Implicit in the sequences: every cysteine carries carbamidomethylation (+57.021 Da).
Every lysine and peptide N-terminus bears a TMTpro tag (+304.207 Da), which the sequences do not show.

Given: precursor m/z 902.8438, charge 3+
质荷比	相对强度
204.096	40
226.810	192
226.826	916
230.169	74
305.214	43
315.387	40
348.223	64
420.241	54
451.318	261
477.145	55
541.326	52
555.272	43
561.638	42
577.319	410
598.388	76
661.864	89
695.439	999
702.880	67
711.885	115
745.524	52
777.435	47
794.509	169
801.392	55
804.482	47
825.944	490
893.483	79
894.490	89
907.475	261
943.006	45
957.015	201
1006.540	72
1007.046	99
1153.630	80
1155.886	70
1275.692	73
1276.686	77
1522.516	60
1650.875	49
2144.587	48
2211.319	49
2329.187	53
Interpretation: DQ(deam)GKDPATLDYVVPFK
ID confidence: 0.95
PTMs: deamidation on Q2 | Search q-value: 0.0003 | Measured neutral mass: 2705.510 Da | Residues whose order the peaks leave open: Q2-D5, P6-T8, L9-D10
What each peak is: {"695.439": "y3", "825.944": "b10(2+)", "577.319": "b5(2+)", "907.475": "b11(2+)", "451.318": "y1", "957.015": "b12(2+)", "794.509": "y4", "711.885": "b8(2+)", "1007.046": "b13(2+) 13C", "1153.630": "b5", "598.388": "y2", "1006.540": "b13(2+)", "702.880": "b8-18(2+)", "348.223": "y3(2+)", "420.241": "b1", "1650.875": "b10", "305.214": "intact tag"}

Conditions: Proteins were proteolysed with trypsin. These spectra were measured on Orbitrap Fusion Lumos.